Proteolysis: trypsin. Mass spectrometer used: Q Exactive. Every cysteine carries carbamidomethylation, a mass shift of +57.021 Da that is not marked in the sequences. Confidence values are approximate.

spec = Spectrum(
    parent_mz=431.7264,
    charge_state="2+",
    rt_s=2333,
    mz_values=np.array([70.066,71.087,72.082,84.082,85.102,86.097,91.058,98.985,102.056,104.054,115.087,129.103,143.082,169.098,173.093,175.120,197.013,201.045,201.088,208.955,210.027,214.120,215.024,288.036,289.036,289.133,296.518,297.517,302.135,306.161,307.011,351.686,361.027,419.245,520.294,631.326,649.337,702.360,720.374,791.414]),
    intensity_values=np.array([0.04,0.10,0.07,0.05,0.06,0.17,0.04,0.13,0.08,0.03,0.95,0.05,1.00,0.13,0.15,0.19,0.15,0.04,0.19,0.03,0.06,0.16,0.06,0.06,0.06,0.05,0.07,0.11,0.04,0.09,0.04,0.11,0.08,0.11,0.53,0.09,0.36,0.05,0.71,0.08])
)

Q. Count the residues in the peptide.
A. Residues: 8.

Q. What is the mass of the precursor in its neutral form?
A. First m/z − 1.00728, then × 2: 861.438 Da.

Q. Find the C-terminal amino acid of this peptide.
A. Arginine, i.e. R.

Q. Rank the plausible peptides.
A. AAAETLMR
Confidence: 0.99

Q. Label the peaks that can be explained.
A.
y1: 175.120
y2: 306.161
y3: 419.245
y4: 520.294
y5: 649.337
y6: 720.374
y7: 791.414
b2: 143.082
b3: 214.120
y2-NH3: 289.133
y5-H2O: 631.326
y6-H2O: 702.360
y6-H2O(2+): 351.686
a2: 115.087
internal AE-CO: 173.093
internal AE: 201.088
internal AET: 302.135
imm L/I: 86.097
imm E: 102.056
imm M: 104.054

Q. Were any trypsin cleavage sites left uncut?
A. No site was missed.